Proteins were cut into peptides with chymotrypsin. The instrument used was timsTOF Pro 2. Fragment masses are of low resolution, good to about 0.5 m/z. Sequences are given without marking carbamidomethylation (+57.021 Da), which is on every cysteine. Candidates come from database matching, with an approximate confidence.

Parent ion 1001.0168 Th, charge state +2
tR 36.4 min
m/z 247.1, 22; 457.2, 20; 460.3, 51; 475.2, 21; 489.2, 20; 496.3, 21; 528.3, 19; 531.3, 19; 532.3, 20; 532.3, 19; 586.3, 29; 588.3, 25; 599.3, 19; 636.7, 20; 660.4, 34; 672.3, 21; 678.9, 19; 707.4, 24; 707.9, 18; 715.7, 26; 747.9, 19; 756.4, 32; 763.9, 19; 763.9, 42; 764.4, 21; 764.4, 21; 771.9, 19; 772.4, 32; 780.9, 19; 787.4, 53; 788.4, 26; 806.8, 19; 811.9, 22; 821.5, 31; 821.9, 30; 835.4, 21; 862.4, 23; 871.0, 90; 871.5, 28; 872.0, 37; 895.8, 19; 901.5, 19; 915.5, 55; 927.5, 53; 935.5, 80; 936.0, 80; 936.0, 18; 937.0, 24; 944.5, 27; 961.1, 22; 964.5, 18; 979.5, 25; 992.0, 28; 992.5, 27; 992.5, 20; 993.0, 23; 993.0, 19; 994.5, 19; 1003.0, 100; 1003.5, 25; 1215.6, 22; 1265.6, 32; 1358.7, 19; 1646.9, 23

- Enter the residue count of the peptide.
  19 residues in total.

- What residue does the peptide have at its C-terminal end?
  That is leucine or isoleucine (L/I).

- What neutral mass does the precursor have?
  2000.019 Da, obtained as 2 × (m/z − 1.00728).

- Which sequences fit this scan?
  DMLDLGAAKANLEKAQAEL (high)

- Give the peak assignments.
  247.1,b_2
457.2,b_4-H2O
460.3,y_4
475.2,b_4
531.3,y_5
588.3,b_5
678.9,y_13++
707.4,y_14++
763.9,y_15++
787.4,b_8
788.4,y_7
821.5,y_16++
835.4,b_16++
871.0,b_17++
901.5,y_8
915.5,b_9
935.5,b_18++
992.0,precursor-H2O++

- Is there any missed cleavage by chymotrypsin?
  3 left uncut: after L3, L5 and L12.

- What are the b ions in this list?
  b2, b4, b5, b8, b9, b16, b17 and b18.

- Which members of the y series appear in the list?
  y4, y5, y7, y8, y13, y14, y15 and y16.

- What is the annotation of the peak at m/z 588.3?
  Ion b_5 is the peak at m/z 588.3: the first 5 residues (DMLDL), charge 1+.